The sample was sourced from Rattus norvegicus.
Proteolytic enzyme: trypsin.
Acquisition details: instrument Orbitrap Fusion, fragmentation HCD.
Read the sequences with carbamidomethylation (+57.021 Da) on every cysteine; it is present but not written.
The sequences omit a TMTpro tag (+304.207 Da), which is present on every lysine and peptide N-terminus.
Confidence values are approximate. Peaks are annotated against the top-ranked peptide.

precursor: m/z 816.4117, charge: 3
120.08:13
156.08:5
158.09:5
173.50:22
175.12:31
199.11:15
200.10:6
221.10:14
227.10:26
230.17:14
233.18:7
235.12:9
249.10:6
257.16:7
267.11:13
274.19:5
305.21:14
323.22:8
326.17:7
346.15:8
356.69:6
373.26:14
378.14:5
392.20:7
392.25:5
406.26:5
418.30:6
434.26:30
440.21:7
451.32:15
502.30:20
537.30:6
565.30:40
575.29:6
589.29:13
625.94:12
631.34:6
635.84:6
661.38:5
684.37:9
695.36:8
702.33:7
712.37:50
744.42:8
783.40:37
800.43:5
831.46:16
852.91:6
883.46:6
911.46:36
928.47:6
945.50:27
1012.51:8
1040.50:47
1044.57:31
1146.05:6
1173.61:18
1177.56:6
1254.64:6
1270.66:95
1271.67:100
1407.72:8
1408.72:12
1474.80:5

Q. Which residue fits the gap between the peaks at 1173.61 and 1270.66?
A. Observed difference: 97.05. Matching residue: proline (P). Residue mass: 97.05.

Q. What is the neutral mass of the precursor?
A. 2446.213 Da, i.e. (m/z − 1.00728) × 3.

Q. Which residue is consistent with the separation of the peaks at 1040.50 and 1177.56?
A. Gap of 137.06 observed, consistent with residue mass 137.06 for histidine (H).

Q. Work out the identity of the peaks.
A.
1271.67 y11 isotope
1270.66 y11
712.37 b3
1040.50 b6
565.30 b2
783.40 b4
911.46 b5
175.12 y1
1044.57 y9
434.26 b1
945.50 y8
227.10 int(PE)
502.30 y4
1173.61 y10
831.46 y7
199.11 int(PE-CO)
373.26 y3
305.21 whole tag
120.08 Imm-F
589.29 b7++
267.11 int(EH)
1408.72 y12 isotope
684.37 a3
235.12 int(HP)
1407.72 y12
1012.51 a6
744.42 y6
695.36 y12-H2O++
257.16 y2-NH3
326.17 int(PEV)
440.21 int(PEVN)
702.33 b9++
883.46 a5
928.47 y8-NH3
631.34 y5
249.10 int(EH-H2O)
200.10 int(AQ)
635.84 y11++
537.30 a2
1177.56 b7
406.26 a1
274.19 y2
158.09 y1-NH3

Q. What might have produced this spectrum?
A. EMFAQEHPEVNSLEEVVR, firm

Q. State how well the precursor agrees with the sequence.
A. Against the calculated m/z of 816.4114, the error is +0.4 ppm.

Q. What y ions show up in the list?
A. y1, y2, y3, y4, y5, y6, y7, y8, y9, y10, y11 and y12.